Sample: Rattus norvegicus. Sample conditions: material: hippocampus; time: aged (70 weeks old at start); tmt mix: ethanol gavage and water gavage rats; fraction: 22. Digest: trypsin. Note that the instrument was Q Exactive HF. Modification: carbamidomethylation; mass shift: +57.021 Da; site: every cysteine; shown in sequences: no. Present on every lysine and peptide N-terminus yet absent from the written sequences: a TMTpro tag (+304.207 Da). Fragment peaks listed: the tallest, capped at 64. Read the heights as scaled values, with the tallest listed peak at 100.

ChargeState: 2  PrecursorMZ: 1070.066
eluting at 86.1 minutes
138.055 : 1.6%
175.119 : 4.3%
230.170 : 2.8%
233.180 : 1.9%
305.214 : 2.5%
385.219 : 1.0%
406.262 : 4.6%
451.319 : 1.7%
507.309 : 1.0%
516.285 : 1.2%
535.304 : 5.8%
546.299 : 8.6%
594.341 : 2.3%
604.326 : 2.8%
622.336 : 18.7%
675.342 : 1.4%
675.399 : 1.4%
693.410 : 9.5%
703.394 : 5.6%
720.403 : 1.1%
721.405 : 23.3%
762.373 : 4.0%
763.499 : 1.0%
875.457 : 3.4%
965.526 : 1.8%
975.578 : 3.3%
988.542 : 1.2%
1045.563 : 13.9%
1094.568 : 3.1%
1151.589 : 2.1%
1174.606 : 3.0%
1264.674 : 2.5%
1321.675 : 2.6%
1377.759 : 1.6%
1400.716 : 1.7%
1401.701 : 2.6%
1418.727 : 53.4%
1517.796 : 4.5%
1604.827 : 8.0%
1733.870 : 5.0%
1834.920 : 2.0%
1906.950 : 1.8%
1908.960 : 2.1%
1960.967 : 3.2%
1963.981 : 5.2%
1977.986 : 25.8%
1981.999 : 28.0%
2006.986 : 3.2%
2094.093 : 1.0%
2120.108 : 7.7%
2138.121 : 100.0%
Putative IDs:
* TESVPFEGLLSEGSNIR: 99%
Formula: C87[13C]7H152N22[15N]2O32
Calculated mass: 2138.1180 Da
Cleavages seen: 13 of 16
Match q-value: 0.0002
From protein: Seizure 6-like protein (Sez6l, D4AD89)
Species: Rattus norvegicus
Observed mass: 2138.117 Da
Stretches of unproven order: G13-I16
Interpreted peaks: 175.119 -> y(1), 546.299 -> y(5), 675.342 -> y(6), 762.373 -> y(7), 875.457 -> y(8), 988.542 -> y(9), 1045.563 -> y(10), 1174.606 -> y(11), 1321.675 -> y(12), 1418.727 -> y(13), 1517.796 -> y(14), 1604.827 -> y(15), 1733.870 -> y(16), 406.262 -> b(1), 535.304 -> b(2), 622.336 -> b(3), 721.405 -> b(4), 965.526 -> b(6), 1094.568 -> b(7), 1151.589 -> b(8), 1264.674 -> b(9), 1377.759 -> b(10), 385.219 -> y(3)-NH3, 1400.716 -> y(13)-H2O, 1401.701 -> y(13)-NH3, 604.326 -> b(3)-H2O, 703.394 -> b(4)-H2O, 507.309 -> a(2), 594.341 -> a(3), 693.410 -> a(4), 305.214 -> tag ion